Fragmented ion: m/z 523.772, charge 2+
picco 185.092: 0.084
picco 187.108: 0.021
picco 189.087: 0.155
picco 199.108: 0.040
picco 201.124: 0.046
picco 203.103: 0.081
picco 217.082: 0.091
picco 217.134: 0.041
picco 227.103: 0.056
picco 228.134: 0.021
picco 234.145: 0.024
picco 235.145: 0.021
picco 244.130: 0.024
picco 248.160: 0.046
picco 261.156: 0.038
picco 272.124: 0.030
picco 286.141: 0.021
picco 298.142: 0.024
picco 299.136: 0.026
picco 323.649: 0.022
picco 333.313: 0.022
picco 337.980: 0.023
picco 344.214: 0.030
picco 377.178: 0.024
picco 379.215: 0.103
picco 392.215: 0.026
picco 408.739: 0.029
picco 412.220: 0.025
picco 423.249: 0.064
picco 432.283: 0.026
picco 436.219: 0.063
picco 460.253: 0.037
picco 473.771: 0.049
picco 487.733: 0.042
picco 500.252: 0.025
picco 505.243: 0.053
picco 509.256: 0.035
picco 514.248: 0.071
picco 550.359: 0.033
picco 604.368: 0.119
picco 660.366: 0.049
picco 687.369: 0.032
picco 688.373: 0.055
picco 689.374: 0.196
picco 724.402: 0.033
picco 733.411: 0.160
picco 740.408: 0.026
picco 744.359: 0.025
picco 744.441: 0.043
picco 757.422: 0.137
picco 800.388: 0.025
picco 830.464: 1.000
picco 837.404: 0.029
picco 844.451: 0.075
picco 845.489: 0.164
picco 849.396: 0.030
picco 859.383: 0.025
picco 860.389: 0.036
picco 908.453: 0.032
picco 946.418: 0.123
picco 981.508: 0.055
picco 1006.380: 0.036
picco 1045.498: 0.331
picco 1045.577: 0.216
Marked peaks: 248.16 (y2+ +TK); 432.28 (y4+ +LA); 604.37 (y6+ +AT); 733.41 (y7+ +E); 830.46 (y8+ +P); 217.08 (b2+ +SE); 189.09 (a2+); 286.14 (a3+); 298.14 (internal PEA)
Best match: SEPEATLATK - high, 98%
Chemical formula: C44H75N11O18; Monoisotopic mass: 1045.5292 Da; Matched intensity: 35%; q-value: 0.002; Residues whose order the peaks leave open: S1-E2, A5-T6, L7-A8, T9-K10

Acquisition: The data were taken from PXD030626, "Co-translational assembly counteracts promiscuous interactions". Biological source: Saccharomyces cerevisiae. Recorded for this sample: material: affinity pull-down eluate. Proteins were proteolysed with trypsin. Data were collected on Orbitrap Fusion Lumos. The software merged each recognised isotope cluster into one peak at charge 1.